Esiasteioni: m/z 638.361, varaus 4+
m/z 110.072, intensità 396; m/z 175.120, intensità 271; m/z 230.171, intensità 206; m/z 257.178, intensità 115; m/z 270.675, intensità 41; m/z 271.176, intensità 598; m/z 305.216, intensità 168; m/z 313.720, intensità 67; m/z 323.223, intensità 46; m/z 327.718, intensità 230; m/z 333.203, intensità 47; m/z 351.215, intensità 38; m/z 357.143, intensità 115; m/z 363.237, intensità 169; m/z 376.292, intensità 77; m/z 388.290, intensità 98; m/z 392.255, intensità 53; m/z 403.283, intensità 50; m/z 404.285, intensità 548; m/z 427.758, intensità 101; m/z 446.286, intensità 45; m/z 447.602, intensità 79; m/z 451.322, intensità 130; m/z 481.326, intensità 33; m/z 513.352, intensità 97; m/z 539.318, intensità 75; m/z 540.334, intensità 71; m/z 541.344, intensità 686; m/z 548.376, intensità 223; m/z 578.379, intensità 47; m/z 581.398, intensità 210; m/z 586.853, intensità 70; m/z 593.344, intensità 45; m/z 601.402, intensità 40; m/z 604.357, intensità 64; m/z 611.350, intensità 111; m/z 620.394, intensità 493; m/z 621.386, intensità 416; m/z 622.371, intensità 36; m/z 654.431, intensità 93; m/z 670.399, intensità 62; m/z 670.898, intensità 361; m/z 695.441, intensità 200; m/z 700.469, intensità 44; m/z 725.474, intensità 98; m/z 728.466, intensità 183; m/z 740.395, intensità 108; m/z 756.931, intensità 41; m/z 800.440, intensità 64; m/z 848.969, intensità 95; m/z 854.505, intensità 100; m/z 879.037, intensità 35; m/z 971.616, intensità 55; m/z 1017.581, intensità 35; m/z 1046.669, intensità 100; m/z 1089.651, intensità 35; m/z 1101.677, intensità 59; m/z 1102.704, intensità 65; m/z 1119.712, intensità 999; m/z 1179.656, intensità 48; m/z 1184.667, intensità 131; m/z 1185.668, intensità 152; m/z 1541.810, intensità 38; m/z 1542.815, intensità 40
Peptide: (+304.21)-VHLAEPSGDPAK(+304.21)EC(+57.02)K(+304.21), high, 99%
Modified residues: a TMTpro tag on the N-terminus, a TMTpro tag on K12, carbamidomethylation on C14 and a TMTpro tag on K15
Chemical formula: C93[13C]21H187N23[15N]6O33S
Monoisotopic mass: 2549.4093 Da
From protein: 14 kDa phosphohistidine phosphatase (Phpt1, Q9DAK9)
Protein's organism: Mus musculus
Observed mass: 2549.415 Da
Residues the ladder does not order: G8-D9
Matched peaks:
541.344  b2
271.176  b2^2
404.285  b1
110.072  imm H
670.898  y6^2
327.718  b3^2
363.237  b4^2
305.216  tag ion
451.322  y1
357.143  PSGD internal
611.350  y2
740.395  y3
427.758  b5^2
854.505  b5
725.474  b4
513.352  a2
848.969  y10^2
654.431  b3
447.602  y6^3
376.292  a1
586.853  y4^2
604.357  b12^3
800.440  y9^2
593.344  y2-18
756.931  y8^2
601.402  PAK(+304.21) internal
622.371  y5^2

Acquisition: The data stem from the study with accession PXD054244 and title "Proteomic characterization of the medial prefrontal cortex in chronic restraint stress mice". The sample derives from Mus musculus. Digestion enzyme: trypsin. The spectra were recorded on Orbitrap Fusion Lumos.